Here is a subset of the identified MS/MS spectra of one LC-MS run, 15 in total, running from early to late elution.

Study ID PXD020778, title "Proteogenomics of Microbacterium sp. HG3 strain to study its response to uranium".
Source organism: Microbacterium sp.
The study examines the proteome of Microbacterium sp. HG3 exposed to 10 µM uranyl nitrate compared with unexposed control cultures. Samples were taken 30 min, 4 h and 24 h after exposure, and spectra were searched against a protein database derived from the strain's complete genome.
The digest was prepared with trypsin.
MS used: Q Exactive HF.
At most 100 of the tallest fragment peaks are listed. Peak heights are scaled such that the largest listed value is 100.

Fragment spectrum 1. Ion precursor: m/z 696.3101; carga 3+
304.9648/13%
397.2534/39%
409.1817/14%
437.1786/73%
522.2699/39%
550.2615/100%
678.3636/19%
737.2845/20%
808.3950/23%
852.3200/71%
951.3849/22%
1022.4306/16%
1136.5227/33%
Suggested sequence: VRGGTSSYAEGAVDADESC[Carbamidomethyl]R [fairly confident]
PTMs: carbamidomethylation on C19
Elemental formula: C82H131N27O35S
Residues whose order the peaks leave open: V1-Y8, A9-G11, A15-R20
What each peak is:
737.2845,y6
808.3950,b8
852.3200,y7
951.3849,y8
1022.4306,y9
1136.5227,b12

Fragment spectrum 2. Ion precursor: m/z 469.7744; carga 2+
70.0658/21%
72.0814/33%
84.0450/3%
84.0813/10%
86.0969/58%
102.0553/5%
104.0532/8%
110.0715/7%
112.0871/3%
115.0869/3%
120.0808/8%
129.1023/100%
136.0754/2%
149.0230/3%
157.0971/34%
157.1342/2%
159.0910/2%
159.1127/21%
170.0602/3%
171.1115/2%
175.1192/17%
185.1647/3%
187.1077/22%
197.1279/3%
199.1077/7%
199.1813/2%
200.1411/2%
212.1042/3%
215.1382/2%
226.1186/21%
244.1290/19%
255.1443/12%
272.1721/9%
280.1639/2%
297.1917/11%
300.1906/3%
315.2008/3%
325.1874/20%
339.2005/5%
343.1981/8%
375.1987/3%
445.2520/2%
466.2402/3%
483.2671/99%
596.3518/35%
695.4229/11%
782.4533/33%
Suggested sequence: GVSVIPNPR [confident]
PTMs: none
Elemental formula: C41H71N13O12
Residues whose order the peaks leave open: G1-V2, P6-N7
What each peak is:
70.0658,imm P
72.0814,imm V
86.0969,imm L/I
112.0871,imm R-NH3
129.1023,a2
157.0971,b2
159.1127,internal VS-CO
175.1192,y1
187.1077,internal VS
212.1042,internal PN
226.1186,b3-H2O
244.1290,b3
255.1443,y2-NH3
272.1721,y2
300.1906,internal SVI
315.2008,a4
325.1874,b4-H2O
343.1981,b4
466.2402,y4-NH3
483.2671,y4
596.3518,y5
695.4229,y6
782.4533,y7

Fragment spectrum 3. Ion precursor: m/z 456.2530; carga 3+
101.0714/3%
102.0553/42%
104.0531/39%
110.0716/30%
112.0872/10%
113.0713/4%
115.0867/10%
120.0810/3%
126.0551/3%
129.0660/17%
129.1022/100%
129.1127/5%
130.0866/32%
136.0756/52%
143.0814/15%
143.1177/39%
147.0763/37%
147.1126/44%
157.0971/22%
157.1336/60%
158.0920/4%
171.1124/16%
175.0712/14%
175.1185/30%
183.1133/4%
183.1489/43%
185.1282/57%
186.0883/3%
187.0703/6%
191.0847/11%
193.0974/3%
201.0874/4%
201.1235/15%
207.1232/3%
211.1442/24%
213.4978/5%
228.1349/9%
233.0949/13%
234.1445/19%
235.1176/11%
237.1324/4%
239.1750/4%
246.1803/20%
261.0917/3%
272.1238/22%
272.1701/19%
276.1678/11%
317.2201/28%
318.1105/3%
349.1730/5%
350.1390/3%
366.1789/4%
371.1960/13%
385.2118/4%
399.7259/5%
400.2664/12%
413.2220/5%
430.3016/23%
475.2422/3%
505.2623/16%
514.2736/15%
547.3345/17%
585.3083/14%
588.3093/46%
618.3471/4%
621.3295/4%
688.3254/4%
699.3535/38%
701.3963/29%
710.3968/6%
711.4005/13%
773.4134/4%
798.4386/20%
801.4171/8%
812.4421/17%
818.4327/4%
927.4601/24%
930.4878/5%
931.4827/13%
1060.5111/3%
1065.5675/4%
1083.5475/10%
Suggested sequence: LAVGVDINATHTR [confident]
PTMs: none
Elemental formula: C58H99N19O19
Residues whose order the peaks leave open: L1-A2, G4-V5
What each peak is:
110.0716,imm H
112.0872,imm R-NH3
129.1127,imm R
157.1336,a2
158.0920,y1-NH3
175.1185,y1
185.1282,b2
228.1349,internal AVG
272.1238,internal GVD
276.1678,y2
413.2220,y3
505.2623,y9-NH3^2
514.2736,y4
585.3083,y5
588.3093,b12-NH3^2
699.3535,y6
812.4421,y7
927.4601,y8
1083.5475,y10
Probably mixed in: VHEIAAELGVDSK (3+, m/z 456.58): y1 147.1126, y2 234.1445, b2 237.1324, y3 349.1730, b3 366.1789, y6 618.3471, b6 621.3295

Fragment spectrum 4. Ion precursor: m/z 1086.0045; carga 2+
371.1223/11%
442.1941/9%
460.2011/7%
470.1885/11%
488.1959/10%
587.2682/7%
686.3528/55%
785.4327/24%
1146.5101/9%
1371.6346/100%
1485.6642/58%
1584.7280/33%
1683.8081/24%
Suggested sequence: ESDGVVVNPQMDDVPAQQSR [fairly confident]
PTMs: none
Elemental formula: C88H143N27O35S
Residues whose order the peaks leave open: E1-V5, V7-N8, P9-Q10, M11-D13, P15-R20
What each peak is:
371.1223,b4-H2O
460.2011,a5
470.1885,b5-H2O
488.1959,b5
587.2682,b6
686.3528,y6
785.4327,y7
1146.5101,y10
1371.6346,y12
1485.6642,b14
1584.7280,y14
1683.8081,y15

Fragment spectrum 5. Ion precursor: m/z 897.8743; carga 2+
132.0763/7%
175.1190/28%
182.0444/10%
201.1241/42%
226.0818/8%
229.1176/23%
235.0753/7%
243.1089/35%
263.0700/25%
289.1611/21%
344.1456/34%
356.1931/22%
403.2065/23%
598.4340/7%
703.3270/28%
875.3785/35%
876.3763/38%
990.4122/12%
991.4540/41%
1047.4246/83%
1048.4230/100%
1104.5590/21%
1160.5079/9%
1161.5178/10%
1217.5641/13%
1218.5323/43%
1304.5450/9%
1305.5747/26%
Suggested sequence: DLDM[Oxidation]SGLGDGDNWNNR [confident]
PTMs: oxidation on M4
Elemental formula: C71H107N23O30S
Residues whose order the peaks leave open: D1-L2, S5-G6, G10-D11, N12-W13
What each peak is:
175.1190,y1
201.1241,a2
229.1176,b2
235.0753,internal M[Oxidation]S
263.0700,internal DM[Oxidation]
289.1611,y2
344.1456,b3
403.2065,y3
703.3270,y5
875.3785,y7
876.3763,y7 13C
990.4122,y8
1047.4246,y9
1048.4230,y9 13C
1160.5079,y10
1161.5178,y10 13C
1304.5450,y12

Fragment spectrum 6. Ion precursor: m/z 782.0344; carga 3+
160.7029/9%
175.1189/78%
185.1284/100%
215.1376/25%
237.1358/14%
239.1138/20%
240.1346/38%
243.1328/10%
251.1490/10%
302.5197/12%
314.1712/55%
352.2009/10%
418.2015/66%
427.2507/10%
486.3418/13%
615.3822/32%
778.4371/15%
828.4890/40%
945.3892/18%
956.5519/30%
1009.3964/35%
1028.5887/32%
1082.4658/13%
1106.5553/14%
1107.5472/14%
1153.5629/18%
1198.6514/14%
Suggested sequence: ALEITHLGSLYHDDVM[Oxidation]DGADR [fairly confident]
PTMs: oxidation on M16
Elemental formula: C99H154N28O36S
Residues whose order the peaks leave open: A1-L2, T5-L7, G8-Y11, D13-D17, G18-D20
What each peak is:
175.1189,y1
185.1284,b2
215.1376,internal IT
239.1138,internal TH
243.1328,internal LE
251.1490,internal HL
314.1712,b3
418.2015,y4
427.2507,b4
778.4371,b7
945.3892,y9-CH4SO
1009.3964,y9
1198.6514,b11
Probably mixed in: GTVVLDHSGSAQYAQNVEIVVR (3+, m/z 781.41): y4 486.3418, y5 615.3822, y7 828.4890, y8 956.5519

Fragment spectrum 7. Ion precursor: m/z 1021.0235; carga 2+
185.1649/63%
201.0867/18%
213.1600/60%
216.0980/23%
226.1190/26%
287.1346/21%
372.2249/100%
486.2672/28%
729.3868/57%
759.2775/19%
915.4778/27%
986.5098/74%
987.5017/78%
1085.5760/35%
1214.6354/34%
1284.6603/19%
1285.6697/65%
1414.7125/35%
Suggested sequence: VITNAEEAQVAWAATNPQK [fairly confident]
PTMs: none
Elemental formula: C89H141N25O30
Residues whose order the peaks leave open: V1-I2, T3-E7, A8-Q9, A13-T15, P17-K19
What each peak is:
185.1649,a2
201.0867,internal AE
213.1600,b2
216.0980,internal TN
226.1190,internal PQ
287.1346,internal TNA
372.2249,y3
486.2672,y4
729.3868,y7
915.4778,y8
986.5098,y9
1085.5760,y10
1284.6603,y12

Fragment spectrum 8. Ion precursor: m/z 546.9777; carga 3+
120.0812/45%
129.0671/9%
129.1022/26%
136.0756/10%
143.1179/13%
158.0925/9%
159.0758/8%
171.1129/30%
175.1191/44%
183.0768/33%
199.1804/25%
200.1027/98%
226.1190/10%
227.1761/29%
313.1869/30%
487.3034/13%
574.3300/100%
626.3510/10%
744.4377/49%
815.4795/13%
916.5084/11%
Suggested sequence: AQLLEAPTAGLSAQLR [confident]
PTMs: none
Elemental formula: C71H123N21O23
Residues whose order the peaks leave open: A1-Q2, L4-A6, P7-T8, G10-L11, A13-L15
What each peak is:
129.0671,internal AG
143.1179,internal GL-CO
158.0925,y1-NH3
159.0758,internal SA
171.1129,internal GL
175.1191,y1
183.0768,b2-NH3
199.1804,internal LL-CO
200.1027,b2
227.1761,internal LL
313.1869,b3
487.3034,y4
574.3300,y5
626.3510,b6
744.4377,y7
815.4795,y8

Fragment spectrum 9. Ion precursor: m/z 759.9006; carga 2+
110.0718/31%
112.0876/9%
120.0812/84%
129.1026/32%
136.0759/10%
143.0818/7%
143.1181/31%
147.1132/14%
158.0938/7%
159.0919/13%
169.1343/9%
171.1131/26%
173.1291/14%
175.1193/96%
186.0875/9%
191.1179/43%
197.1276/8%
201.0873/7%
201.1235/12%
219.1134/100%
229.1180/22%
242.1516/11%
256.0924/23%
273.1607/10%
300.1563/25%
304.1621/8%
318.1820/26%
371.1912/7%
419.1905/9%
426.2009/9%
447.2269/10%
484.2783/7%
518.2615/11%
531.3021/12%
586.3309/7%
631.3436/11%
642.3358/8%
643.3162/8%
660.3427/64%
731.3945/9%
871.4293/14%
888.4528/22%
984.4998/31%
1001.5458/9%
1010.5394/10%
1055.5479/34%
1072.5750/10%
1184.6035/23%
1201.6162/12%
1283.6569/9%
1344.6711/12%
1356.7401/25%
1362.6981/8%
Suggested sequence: FAVEALIDEARER [confident]
PTMs: none
Elemental formula: C66H107N19O22
Residues whose order the peaks leave open: F1-A2, I7-D8, A10-R11
What each peak is:
112.0876,imm R-NH3
120.0812,imm F
143.1181,internal AV-CO
158.0938,y1-NH3
171.1131,internal AV
175.1193,y1
191.1179,a2
201.0873,internal EA
201.1235,internal VE-CO
219.1134,b2
229.1180,internal VE
300.1563,internal AVE
304.1621,y2
318.1820,b3
371.1912,internal AVEA
447.2269,b4
518.2615,b5
531.3021,y4
631.3436,b6
642.3358,y5-H2O
643.3162,y5-NH3
660.3427,y5
871.4293,y7-NH3
888.4528,y7
1001.5458,y8
1055.5479,y9-NH3
1072.5750,y9
1184.6035,y10-NH3
1201.6162,y10
1283.6569,y11-NH3
1344.6711,b12

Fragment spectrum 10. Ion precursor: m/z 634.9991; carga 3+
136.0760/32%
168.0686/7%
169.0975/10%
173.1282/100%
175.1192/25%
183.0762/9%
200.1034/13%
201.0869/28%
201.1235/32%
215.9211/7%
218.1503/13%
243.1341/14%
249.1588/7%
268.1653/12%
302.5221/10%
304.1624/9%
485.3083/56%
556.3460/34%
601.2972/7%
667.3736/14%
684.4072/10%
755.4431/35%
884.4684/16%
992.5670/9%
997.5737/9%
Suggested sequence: SLFAEAESALEAQAPAVAK [fairly confident]
PTMs: none
Elemental formula: C84H135N21O29
Residues whose order the peaks leave open: S1-L2, F3-A9, L10-E11, P15-V17, A18-K19
What each peak is:
169.0975,internal AP
173.1282,a2
183.0762,internal AE-H2O
200.1034,internal AQ
201.0869,internal AE
201.1235,b2
218.1503,y2
243.1341,internal LE
268.1653,internal PAV
485.3083,y5
556.3460,y6
601.2972,b6-H2O
667.3736,y7-NH3
684.4072,y7
755.4431,y8
997.5737,y10

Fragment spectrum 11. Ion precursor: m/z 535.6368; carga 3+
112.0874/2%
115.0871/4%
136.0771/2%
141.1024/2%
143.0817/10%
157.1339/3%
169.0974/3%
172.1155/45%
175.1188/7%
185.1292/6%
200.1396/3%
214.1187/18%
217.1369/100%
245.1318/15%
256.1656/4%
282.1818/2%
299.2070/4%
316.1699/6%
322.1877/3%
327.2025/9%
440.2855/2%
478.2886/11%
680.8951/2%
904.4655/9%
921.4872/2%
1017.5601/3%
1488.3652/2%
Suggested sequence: MIAAALLGALSDRFR [fairly confident]
PTMs: none
Elemental formula: C71H121N21O19S
Residues whose order the peaks leave open: M1-I2, A4-L7, G8-D12
What each peak is:
112.0874,imm R-NH3
115.0871,internal AA-CO
143.0817,internal AA
157.1339,internal IA-CO
175.1188,y1
185.1292,internal IA
214.1187,internal AAA
217.1369,a2
245.1318,b2
256.1656,internal IAA
316.1699,b3
322.1877,y2
327.2025,internal IAAA
478.2886,y3
680.8951,y13^2
904.4655,y8-NH3
921.4872,y8

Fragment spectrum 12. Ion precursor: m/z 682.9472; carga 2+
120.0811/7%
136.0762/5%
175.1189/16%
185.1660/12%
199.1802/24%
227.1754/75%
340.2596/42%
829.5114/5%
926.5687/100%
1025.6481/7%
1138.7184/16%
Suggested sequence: LLLVPSILVLER [fairly confident]
PTMs: none
Elemental formula: C65H117N15O16
Residues whose order the peaks leave open: S6-E11
What each peak is:
175.1189,y1
199.1802,a2
227.1754,b2
340.2596,b3
829.5114,y7
926.5687,y8
1138.7184,y10

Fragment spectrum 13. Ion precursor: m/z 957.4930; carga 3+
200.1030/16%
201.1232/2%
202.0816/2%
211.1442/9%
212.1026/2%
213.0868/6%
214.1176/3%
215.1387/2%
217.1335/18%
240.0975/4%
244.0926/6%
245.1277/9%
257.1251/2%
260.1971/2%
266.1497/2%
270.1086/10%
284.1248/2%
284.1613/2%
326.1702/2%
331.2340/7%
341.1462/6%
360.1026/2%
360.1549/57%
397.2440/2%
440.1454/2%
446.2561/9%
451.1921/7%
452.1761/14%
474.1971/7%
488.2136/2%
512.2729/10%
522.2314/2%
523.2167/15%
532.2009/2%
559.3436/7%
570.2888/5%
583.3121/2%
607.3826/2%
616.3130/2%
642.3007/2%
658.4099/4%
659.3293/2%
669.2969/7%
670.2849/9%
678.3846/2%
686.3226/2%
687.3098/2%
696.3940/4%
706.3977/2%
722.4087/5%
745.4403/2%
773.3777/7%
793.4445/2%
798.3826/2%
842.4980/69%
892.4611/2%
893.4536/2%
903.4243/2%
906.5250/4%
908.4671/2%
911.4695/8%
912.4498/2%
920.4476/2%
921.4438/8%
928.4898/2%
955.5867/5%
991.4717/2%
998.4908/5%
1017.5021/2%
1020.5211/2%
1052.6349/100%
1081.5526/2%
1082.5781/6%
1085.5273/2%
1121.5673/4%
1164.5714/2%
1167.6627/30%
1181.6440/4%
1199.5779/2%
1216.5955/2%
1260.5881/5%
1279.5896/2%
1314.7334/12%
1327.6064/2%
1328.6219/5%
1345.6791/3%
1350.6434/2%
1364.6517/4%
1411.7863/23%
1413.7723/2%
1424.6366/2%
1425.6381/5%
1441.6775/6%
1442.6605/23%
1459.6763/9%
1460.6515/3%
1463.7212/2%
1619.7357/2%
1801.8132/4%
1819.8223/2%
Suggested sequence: QAGPDAFKLSSNENPFDPLPSVLDALK [confident]
PTMs: none
Elemental formula: C129H200N32O42
Residues whose order the peaks leave open: Q1-A2, P4-F7, K8-L9, S10-N12, E13-N14, L26-K27
What each peak is:
200.1030,b2
201.1232,internal LS
202.0816,internal SN
211.1442,internal PL
212.1026,internal NP
213.0868,internal PD
217.1335,internal PF-CO
240.0975,b3-NH3
244.0926,internal NE
245.1277,internal PF
257.1251,b3
260.1971,y2
266.1497,internal PSV-H2O
270.1086,internal GPD
284.1248,internal PDA
284.1613,internal PSV
326.1702,internal DPL
331.2340,y3
341.1462,internal ENP
360.1549,internal PFD
397.2440,internal LPSV
446.2561,y4
451.1921,b5-H2O
452.1761,b5-NH3
474.1971,internal NPFD
488.2136,internal ENPF
512.2729,internal PSVLD
522.2314,b6-H2O
523.2167,b6-NH3
559.3436,y5
570.2888,internal PFDPL
583.3121,internal PSVLDA
607.3826,internal PLPSVL
658.4099,y6
669.2969,b7-H2O
670.2849,b7-NH3
687.3098,b7
706.3977,y13^2
745.4403,y7
798.3826,b8-NH3
842.4980,y8
911.4695,b9-NH3
928.4898,b9
955.5867,y9
998.4908,b10-NH3
1052.6349,y10
1085.5273,b11-NH3
1167.6627,y11
1199.5779,b12-NH3
1216.5955,b12
1314.7334,y12
1328.6219,b13-NH3
1411.7863,y13
1441.6775,b14-H2O
1442.6605,b14-NH3
1459.6763,b14
1801.8132,b17-NH3

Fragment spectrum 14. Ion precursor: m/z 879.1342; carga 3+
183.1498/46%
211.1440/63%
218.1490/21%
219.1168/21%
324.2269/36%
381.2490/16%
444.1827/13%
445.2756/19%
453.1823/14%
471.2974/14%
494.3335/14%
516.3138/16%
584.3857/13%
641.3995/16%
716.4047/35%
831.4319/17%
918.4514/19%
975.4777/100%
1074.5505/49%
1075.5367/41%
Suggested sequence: GIPLLFLQNITGFM[Oxidation]VGSDAEAGGIAK [fairly confident]
PTMs: oxidation on M14
Elemental formula: C119H191N29O36S
Residues whose order the peaks leave open: G1-L4, L7-M14, A19-E20, G22-I24, A25-K26
What each peak is:
183.1498,internal IP-CO
211.1440,internal IP
218.1490,y2
324.2269,internal IPL
381.2490,b4
445.2756,y5
453.1823,internal TGFM[Oxidation]
471.2974,internal PLLF
494.3335,b5
516.3138,y6
641.3995,b6
716.4047,y8
831.4319,y9
918.4514,y10
975.4777,y11
1074.5505,y12

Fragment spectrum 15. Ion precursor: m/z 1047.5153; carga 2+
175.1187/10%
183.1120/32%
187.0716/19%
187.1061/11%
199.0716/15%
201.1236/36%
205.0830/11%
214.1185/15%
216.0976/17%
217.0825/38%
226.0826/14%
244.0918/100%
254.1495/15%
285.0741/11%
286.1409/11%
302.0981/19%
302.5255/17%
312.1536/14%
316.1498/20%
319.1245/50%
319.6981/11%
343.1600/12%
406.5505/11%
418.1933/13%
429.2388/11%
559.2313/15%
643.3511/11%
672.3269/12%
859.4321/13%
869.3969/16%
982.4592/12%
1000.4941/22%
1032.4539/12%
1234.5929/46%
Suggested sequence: LSAAQTADELYALLSEVNEG [fairly confident]
PTMs: none
Elemental formula: C90H144N22O35
Residues whose order the peaks leave open: L1-S2, A3-L10, Y11-A12, L13-E16, E19-G20
What each peak is:
183.1120,b2-H2O
187.0716,y2-H2O
199.0716,internal SE-H2O
201.1236,b2
205.0830,y2
214.1185,internal VN
216.0976,internal NE-CO
217.0825,internal SE
226.0826,internal NE-H2O
244.0918,internal NE
254.1495,b3-H2O
302.0981,y3-NH3
316.1498,internal SEV
319.1245,y3
343.1600,internal EVN
418.1933,y4
869.3969,b9-H2O
1000.4941,b10
1234.5929,b12